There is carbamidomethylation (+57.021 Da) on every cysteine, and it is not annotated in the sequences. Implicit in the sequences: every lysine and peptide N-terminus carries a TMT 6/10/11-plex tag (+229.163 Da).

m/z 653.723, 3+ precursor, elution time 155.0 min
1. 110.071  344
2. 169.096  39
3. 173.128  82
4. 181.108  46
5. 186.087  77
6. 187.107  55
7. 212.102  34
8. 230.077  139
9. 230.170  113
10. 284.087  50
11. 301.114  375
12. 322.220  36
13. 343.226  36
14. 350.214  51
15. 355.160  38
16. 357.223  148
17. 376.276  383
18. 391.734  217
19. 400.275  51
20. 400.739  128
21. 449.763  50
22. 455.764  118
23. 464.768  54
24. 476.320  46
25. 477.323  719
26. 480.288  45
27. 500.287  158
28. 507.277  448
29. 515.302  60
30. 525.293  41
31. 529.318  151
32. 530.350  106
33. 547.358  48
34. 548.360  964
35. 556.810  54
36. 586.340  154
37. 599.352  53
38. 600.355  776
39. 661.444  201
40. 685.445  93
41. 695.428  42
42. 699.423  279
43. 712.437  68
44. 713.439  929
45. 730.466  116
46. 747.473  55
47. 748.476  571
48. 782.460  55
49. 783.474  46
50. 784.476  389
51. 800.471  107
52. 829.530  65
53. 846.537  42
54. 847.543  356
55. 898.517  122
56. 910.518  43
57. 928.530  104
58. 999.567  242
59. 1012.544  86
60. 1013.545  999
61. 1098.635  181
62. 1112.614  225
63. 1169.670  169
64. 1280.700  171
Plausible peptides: {"GLEAIANDVVSLATK": 0.99}
Elemental formula: C81[13C]8H153N19[15N]2O27; Theoretical neutral mass: 1958.1454 Da; Share of listed intensity explained: 67%; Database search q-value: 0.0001; Residues whose order the peaks leave open: G1-L2
Peak assignments:
mz,ion
169.096,int(VS-H2O)
186.087,int(AN)
187.107,int(VS)
230.077,int(ND)
230.170,cleaved tag
301.114,int(AND)
322.220,y4-H2O++
376.276,y1
400.275,b2
477.323,y2
529.318,b3
530.350,y3-H2O
548.360,y3
600.355,b4
661.444,y4
685.445,a5
695.428,b5-H2O
713.439,b5
730.466,y5-H2O
748.476,y5
784.476,b6
829.530,y6-H2O
847.543,y6
898.517,b7
1013.545,b8
1112.614,b9
1280.700,b11-H2O

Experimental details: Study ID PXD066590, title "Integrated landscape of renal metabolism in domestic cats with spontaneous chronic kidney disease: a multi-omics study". organism=Felis catus. The sample: material: kidney medulla. Digestion: trypsin. Instrument for these spectra: Orbitrap Fusion Lumos.